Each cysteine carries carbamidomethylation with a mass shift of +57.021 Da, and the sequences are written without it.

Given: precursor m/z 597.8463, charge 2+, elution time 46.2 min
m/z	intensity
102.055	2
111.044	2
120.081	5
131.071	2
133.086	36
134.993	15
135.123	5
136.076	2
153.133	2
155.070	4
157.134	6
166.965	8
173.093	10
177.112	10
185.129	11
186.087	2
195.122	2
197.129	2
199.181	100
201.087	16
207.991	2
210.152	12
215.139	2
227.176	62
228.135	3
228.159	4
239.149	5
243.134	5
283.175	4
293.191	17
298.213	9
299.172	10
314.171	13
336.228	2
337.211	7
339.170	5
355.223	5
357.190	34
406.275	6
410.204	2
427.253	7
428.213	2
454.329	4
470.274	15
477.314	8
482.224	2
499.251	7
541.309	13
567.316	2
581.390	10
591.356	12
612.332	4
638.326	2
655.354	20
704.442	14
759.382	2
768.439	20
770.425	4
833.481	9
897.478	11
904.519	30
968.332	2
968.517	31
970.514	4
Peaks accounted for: Imm-E = 102.055, y1-18 = 135.123, y1 = 153.133, int LA-28 = 157.134, int AE-28 = 173.093, int LA = 185.129, int NA = 186.087, a2 = 199.181, int AE = 201.087, y2 = 210.152, int EL-28 = 215.139, b2 = 227.176, int LN = 228.135, int EL = 243.134, y3-64 = 293.191, b3 = 298.213, int LNA = 299.172, int LAE = 314.171, y3 = 357.190, y4-64 = 406.275, b4 = 427.253, int AELN = 428.213, y4 = 470.274, y5-64 = 477.314, y5 = 541.309, y6-64 = 591.356, y6-17 = 638.326, y6 = 655.354, y7-64 = 704.442, y7 = 768.439, y8-64 = 833.481, y8 = 897.478, y9-64 = 904.519, y9 = 968.517
Call: LLAELNAIM(+15.99)GK(+6.02)
Match probability: 0.99
Modified residues: oxidation on M9 and a heavy SILAC label on K11
Calculated mass: 1193.6785 Da
Precursor error: -0.4 ppm
Matched intensity: 76%
Bonds covered: 9 of 10
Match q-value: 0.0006
From protein: MORC family CW-type zinc finger protein 3 (Morc3, F7BJB9)
Position in protein: 181-191
Taxon: Mus musculus
Observed mass: 1193.678 Da
Residues whose order the peaks leave open: none

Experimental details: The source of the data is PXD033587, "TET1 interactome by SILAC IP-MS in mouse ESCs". The origin of the sample is Mus musculus. The study asks whether TET1 has catalytic activity-independent functions at bivalent genes in mouse embryonic stem cells by mapping its protein interactome. FLAG-tagged TET1 immunoprecipitates were compared with empty-vector immunoprecipitates by SILAC, in two label-swapped biological replicates. Experimental condition: material: embryonic stem cells; silac mix: Tet1 FLAG IP (light) vs empty vector IP (heavy). The digest was prepared with trypsin. Spectra were recorded on LTQ Orbitrap Velos using HCD fragmentation.